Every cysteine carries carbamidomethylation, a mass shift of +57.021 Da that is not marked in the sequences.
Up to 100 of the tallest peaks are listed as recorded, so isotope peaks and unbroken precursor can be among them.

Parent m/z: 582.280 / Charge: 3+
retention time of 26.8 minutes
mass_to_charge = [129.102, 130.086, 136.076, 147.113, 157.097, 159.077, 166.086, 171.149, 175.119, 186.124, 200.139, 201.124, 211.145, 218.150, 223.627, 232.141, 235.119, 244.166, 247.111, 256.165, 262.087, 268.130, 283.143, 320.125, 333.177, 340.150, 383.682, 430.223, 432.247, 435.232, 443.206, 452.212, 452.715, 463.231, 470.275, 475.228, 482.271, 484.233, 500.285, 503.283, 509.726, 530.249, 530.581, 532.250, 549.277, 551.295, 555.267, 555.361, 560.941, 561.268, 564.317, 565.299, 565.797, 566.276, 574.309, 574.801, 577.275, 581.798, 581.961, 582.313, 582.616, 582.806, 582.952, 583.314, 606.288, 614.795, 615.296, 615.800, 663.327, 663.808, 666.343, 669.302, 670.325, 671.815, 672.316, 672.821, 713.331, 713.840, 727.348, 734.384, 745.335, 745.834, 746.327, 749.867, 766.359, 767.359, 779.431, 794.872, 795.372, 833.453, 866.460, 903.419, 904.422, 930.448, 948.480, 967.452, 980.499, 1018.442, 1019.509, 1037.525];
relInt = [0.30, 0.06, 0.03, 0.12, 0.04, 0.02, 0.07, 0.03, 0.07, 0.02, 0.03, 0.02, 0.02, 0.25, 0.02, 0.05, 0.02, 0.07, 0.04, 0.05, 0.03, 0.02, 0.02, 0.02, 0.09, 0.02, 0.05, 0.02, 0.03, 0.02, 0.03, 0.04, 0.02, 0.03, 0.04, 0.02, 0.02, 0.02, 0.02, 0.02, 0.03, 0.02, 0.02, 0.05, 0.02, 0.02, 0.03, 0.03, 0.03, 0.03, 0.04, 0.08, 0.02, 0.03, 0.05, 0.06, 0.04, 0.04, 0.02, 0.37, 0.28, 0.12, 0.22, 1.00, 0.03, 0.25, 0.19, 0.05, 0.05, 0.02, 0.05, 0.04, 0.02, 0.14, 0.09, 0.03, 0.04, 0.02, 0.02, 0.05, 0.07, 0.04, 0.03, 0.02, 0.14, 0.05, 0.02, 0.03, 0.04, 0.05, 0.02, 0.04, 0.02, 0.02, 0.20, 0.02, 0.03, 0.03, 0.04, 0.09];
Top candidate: GVVM(ox)NPIDHPHGGGEGR (confident, 99%)
Elemental formula: C72H113N25O24S
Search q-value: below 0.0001
Neutral mass: 1743.818 Da
Stretches of unproven order: G1-V2, P6-I7, G13-E15
Fragment matches:
ion	m/z
a2	129.102
b2	157.097
y1	175.119
y2	232.141
b3	256.165
y8^2	383.682
y9-H2O^2	443.206
y9^2	452.212
y9^2 13C	452.715
internal-PIDH	463.231
y5	475.228
y10^2	509.726
b10-NH3^2	530.249
y6	532.250
y12-NH3^2	606.288
y12^2	614.795
y12^2 13C	615.296
y12^2 13C2	615.800
y7	669.302
y13^2	671.815
y13^2 13C	672.316
y13^2 13C2	672.821
y14-CH4SO^2	713.331
y14^2	745.335
y14^2 13C	745.834
y8	766.359
y8 13C	767.359
y15^2	794.872
y15^2 13C	795.372
y9	903.419
y9 13C	904.422
y10	1018.442

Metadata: Protease for the digest: trypsin. The mass spectrometer used was Q Exactive HF-X, with HCD as the fragmentation method.